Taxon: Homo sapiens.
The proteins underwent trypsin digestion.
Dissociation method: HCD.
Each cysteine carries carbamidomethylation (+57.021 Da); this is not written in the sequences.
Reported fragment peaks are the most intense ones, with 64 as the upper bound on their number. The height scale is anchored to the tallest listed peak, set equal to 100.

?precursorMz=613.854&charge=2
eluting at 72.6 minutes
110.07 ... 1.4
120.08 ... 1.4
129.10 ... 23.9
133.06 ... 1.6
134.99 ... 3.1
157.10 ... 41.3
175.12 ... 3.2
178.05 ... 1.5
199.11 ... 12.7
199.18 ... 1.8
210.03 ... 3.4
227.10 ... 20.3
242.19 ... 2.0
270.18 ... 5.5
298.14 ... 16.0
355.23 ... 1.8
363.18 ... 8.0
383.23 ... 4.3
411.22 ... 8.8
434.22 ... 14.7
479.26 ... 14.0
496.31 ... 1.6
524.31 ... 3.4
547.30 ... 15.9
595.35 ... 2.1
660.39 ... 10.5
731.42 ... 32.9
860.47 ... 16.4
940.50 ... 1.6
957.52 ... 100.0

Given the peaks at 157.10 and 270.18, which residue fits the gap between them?
Subtraction gives 113.08, which matches the residue mass of leucine or isoleucine (L/I) (113.08).

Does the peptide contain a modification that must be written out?
Yes. Mods: carbamylation on the N-terminus.

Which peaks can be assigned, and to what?
a1 129.10, b1 157.10, y1 175.12, int. PE-CO 199.11, int. PE 227.10, a2 242.19, b2 270.18, int. PEA 298.14, int. LLAG 355.23, y3 363.18, int. IPEA 411.22, y4 434.22, y9^2 479.26, int. PEALL 524.31, y5 547.30, int. PEALLA 595.35, y6 660.39, y7 731.42, y8 860.47, y9-NH3 940.50, y9 957.52

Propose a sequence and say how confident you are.
1. (carb)-LIPEALLAGMR (prob. 99%)

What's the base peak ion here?
The m/z 957.52 peak is y9, meaning the last 9 residues (PEALLAGMR), charge 1+.

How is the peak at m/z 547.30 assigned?
It is y5 at m/z 547.30: the last 5 residues (LAGMR), charge 1+.